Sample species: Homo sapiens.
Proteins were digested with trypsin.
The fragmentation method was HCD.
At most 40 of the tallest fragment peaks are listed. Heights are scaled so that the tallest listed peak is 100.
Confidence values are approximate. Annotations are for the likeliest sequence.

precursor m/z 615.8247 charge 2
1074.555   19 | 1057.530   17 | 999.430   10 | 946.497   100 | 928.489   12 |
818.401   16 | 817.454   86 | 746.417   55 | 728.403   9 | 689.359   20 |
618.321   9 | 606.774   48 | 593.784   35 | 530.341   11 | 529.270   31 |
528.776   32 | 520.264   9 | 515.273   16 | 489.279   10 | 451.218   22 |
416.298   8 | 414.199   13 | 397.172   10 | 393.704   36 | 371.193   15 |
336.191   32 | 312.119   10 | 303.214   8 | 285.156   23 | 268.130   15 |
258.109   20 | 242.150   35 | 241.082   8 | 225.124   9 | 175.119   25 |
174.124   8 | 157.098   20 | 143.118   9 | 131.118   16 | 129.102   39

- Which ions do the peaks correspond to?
  - 129.102: a1
- 157.098: b1
- 258.109: int. QE
- 268.130: b2-NH3
- 285.156: b2
- 303.214: y2
- 397.172: b3-NH3
- 414.199: b3
- 416.298: y3
- 528.776: y9-H2O++
- 529.270: y9-NH3++
- 530.341: y4
- 728.403: y6-H2O
- 746.417: y6
- 817.454: y7
- 928.489: y8-H2O
- 946.497: y8
- 1057.530: y9-NH3
- 1074.555: y9

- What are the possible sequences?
  [Carbamyl]-LQEAESNLRK (0.99)

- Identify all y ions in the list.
  y2, y3, y4, y6, y7, y8 and y9.

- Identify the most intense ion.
  You are looking at y8 at m/z 946.497, which corresponds to the last 8 residues (EAESNLRK), charge 1+.

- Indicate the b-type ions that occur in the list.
  b1, b2 and b3.

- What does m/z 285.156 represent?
  Ion b2 is the peak at m/z 285.156: the first 2 residues (LQ), charge 1+.